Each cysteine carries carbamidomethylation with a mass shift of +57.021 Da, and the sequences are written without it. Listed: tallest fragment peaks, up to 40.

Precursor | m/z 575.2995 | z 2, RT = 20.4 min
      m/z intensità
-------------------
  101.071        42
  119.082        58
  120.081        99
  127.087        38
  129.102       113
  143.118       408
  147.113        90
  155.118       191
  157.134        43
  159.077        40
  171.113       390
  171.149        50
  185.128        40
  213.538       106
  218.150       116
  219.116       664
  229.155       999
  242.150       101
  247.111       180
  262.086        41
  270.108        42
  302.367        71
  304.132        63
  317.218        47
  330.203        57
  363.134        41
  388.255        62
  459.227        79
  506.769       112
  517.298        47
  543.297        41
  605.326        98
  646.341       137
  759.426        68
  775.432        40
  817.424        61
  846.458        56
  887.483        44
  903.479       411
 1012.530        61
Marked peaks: y1 = 147.113, y2 = 218.150, y3 = 317.218, y4 = 388.255, y5 = 517.298, y6 = 646.341, y7 = 759.426, y8 = 846.458, y9 = 903.479, b2 = 247.111, b3 = 304.132, y1-18 = 129.102, a2 = 219.116, prec-64^2 = 543.297, int(AVA) = 242.150
Best match: M(ox)VGSIEEAVAK
Match confidence: 90%
Modifications: oxidation on M1
Mass error: +8.4 ppm
Matched intensity: 40%
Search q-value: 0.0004
Taxon: Legionella pneumophila
Cleavage: one end was not made by the enzyme
Stretches of unproven order: M1-V2

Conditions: This one is from Legionella pneumophila. Peptides were produced with trypsin as the protease. Measured on Q Exactive (HCD).